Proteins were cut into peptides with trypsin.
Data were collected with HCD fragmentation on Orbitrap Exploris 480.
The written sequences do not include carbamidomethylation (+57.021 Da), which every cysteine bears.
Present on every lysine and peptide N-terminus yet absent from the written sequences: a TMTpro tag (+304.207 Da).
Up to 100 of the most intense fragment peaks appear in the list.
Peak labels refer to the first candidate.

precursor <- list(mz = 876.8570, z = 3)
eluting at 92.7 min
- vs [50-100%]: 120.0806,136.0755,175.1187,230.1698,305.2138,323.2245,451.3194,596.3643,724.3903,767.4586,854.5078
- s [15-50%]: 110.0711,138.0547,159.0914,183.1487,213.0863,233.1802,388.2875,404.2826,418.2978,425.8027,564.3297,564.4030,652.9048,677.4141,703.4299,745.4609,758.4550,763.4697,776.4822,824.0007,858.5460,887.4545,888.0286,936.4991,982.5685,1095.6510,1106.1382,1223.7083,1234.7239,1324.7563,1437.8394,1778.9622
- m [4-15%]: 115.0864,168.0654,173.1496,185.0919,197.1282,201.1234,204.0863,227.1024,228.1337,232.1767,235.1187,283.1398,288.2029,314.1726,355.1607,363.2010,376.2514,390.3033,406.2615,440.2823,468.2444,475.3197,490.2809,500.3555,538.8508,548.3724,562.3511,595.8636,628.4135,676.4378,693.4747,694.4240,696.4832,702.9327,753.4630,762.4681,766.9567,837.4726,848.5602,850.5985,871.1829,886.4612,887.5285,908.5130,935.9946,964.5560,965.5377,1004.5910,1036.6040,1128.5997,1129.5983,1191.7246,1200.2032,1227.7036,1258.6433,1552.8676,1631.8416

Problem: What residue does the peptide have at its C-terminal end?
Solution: The residue is arginine (R).

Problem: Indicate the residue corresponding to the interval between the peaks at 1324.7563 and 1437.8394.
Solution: With a residue mass of 113.0841, leucine or isoleucine (L/I) matches the gap of 113.0831.

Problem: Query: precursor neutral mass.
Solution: A neutral mass of 2627.549 Da follows from (m/z − 1.00728) × 3.

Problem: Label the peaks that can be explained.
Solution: 175.1187 [y1], 288.2029 [y2], 305.2138 [cleaved tag], 355.1607 [int. QPQ[+0.9840]], 390.3033 [a1], 418.2978 [b1], 425.8027 [b2 2+], 468.2444 [int. IQPQ[+0.9840]], 500.3555 [y4], 538.8508 [b4 2+], 596.3643 [b5 2+], 628.4135 [y5], 652.9048 [b6 2+], 694.4240 [b7-H2O 2+], 703.4299 [b7 2+], 758.4550 [b8-H2O 2+], 767.4586 [b8 2+], 824.0007 [b9 2+], 850.5985 [b2], 854.5078 [y7], 871.1829 [precursor-NH3 3+], 888.0286 [b10 2+], 965.5377 [y8-NH3], 982.5685 [y8], 1095.6510 [y9], 1106.1382 [y16 2+], 1191.7246 [b5], 1223.7083 [y10], 1324.7563 [y11], 1437.8394 [y12], 1552.8676 [y13], 1778.9622 [y15]

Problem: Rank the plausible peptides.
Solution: LKPEDITQIQPQ[+0.9840]QLVLR
Probability: 0.90
Other possibilities: LKPEDITQIQPQQ[+0.9840]LVLR [0.10]

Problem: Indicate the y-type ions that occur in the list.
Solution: y1, y2, y4, y5, y7, y8, y9, y10, y11, y12, y13, y15 and y16.